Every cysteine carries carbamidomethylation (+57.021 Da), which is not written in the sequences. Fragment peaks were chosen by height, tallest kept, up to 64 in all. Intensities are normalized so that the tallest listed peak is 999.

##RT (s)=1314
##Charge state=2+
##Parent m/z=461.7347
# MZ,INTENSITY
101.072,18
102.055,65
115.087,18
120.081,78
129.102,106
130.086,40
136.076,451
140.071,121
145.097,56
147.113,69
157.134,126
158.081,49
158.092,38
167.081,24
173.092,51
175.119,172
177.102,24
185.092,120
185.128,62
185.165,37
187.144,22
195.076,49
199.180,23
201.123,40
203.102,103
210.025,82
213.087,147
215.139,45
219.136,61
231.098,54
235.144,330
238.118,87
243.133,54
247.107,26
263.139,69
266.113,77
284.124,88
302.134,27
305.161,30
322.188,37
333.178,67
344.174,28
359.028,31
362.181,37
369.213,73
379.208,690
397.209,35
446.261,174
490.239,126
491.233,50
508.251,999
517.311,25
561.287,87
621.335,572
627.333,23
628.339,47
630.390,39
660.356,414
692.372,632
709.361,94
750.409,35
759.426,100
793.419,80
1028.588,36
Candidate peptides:
* ETALEGFR 99%
Error: -0.8 ppm | Bond coverage: 7 of 7 | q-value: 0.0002 | Protein match: CBS domain containing protein (ACA1_031540, L8GSM4) | Residues: 208-215 | Measured neutral mass: 921.455 Da
Ions assigned: 175.119: y(1) | 322.188: y(2) | 379.208: y(3) | 508.251: y(4) | 621.335: y(5) | 692.372: y(6) | 793.419: y(7) | 397.209: y(7)++ | 231.098: b(2) | 302.134: b(3) | 158.092: y(1)-NH3 | 305.161: y(2)-NH3 | 362.181: y(3)-NH3 | 490.239: y(4)-H2O | 213.087: b(2)-H2O | 284.124: b(3)-H2O | 102.055: a(1) | 203.102: a(2) | 145.097: internal-TA-CO | 157.134: internal-AL-CO | 173.092: internal-TA | 185.128: internal-AL | 215.139: internal-LE-CO | 243.133: internal-LE | 120.081: Imm-F

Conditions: Source species: Acanthamoeba castellanii str. Neff. Recorded for this sample: strain: Neff; material: purified mature cyst walls. Digestion: trypsin.